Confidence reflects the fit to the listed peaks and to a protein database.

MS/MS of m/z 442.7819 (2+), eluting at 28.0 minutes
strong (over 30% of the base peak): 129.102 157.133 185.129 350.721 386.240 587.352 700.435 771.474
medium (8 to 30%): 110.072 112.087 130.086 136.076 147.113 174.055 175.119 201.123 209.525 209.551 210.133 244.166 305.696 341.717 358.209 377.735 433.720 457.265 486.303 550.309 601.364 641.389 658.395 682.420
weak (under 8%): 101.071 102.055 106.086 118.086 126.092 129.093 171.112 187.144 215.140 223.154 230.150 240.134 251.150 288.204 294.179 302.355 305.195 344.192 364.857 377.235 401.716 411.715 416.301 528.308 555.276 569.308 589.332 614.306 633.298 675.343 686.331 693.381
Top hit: IALTKNPK 50%; LALTKNPK 50%
I/L variants: identical fragment masses.
Peak annotations under the best match: y(1) at 147.113 | y(2) at 244.166 | y(3) at 358.209 | y(4) at 486.303 | y(5) at 587.352 | y(5)^2 at 294.179 | y(6) at 700.435 | y(6)^2 at 350.721 | y(7) at 771.474 | y(7)^2 at 386.240 | b(2) at 185.129 | y(1)-18 at 129.102 | y(1)-17 at 130.086 | y(6)-18 at 682.420 | y(6)-18^2 at 341.717 | y(7)-18^2 at 377.235 | a(2) at 157.133 | internal-LT-28 at 187.144 | internal-LT at 215.140 | internal-TK at 230.150 | internal-TKN at 344.192

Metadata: Species sampled: Homo sapiens. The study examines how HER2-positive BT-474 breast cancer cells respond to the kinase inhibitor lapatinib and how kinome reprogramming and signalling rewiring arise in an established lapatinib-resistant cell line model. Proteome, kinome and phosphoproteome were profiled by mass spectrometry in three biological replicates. Conditions of this sample: material: cultured breast cancer cells. Proteolysis: trypsin. The peptide ions were fragmented by HCD.